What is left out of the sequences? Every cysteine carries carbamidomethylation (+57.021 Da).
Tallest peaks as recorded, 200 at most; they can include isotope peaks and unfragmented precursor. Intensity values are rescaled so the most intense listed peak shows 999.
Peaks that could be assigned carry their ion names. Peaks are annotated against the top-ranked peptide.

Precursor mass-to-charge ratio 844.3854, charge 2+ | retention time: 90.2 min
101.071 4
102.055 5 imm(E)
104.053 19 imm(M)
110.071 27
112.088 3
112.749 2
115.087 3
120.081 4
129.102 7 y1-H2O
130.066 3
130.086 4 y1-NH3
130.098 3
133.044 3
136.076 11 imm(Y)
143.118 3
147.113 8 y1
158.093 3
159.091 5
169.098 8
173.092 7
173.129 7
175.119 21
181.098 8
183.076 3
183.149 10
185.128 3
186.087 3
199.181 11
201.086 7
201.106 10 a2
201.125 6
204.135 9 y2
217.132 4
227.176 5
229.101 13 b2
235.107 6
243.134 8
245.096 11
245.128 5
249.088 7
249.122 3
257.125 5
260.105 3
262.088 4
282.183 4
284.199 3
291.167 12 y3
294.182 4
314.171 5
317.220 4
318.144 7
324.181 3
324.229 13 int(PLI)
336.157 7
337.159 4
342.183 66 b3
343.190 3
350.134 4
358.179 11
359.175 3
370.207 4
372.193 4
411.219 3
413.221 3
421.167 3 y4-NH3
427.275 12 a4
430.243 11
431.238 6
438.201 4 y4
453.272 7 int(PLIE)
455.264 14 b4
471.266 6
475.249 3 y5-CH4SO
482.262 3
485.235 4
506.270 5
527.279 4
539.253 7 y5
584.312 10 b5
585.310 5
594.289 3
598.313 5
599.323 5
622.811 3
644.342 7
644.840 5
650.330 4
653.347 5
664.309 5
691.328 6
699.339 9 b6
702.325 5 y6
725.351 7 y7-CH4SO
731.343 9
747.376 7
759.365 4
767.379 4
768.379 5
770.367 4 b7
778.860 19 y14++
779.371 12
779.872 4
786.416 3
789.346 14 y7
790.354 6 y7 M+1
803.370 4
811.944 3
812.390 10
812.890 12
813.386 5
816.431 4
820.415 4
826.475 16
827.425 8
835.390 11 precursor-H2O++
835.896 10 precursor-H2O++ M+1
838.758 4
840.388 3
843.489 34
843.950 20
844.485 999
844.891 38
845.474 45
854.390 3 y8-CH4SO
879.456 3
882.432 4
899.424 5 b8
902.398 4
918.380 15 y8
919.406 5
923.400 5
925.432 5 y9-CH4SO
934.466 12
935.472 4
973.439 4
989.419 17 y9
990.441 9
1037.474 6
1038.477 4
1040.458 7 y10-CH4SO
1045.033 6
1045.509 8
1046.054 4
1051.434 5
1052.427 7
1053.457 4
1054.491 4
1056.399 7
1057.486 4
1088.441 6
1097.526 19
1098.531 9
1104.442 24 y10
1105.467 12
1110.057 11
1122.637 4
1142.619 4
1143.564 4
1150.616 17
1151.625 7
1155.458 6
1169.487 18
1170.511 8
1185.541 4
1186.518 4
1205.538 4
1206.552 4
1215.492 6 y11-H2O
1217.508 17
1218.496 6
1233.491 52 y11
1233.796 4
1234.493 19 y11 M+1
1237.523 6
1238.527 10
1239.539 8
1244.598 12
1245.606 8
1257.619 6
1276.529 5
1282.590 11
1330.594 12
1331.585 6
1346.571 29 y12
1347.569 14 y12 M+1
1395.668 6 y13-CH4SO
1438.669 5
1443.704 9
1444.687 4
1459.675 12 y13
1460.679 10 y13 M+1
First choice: MPLIEDAESYTM(ox)SGK
P(correct): 99%
Lower-ranked matches: none
PTMs: oxidation on M12; Precursor error: +4.8 ppm; Backbone bonds with an ion: 14 of 14; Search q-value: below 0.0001

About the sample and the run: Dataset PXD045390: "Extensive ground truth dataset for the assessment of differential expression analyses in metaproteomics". The digesting enzyme was trypsin. Instrument: Orbitrap Exploris 480 (fragmentation by HCD).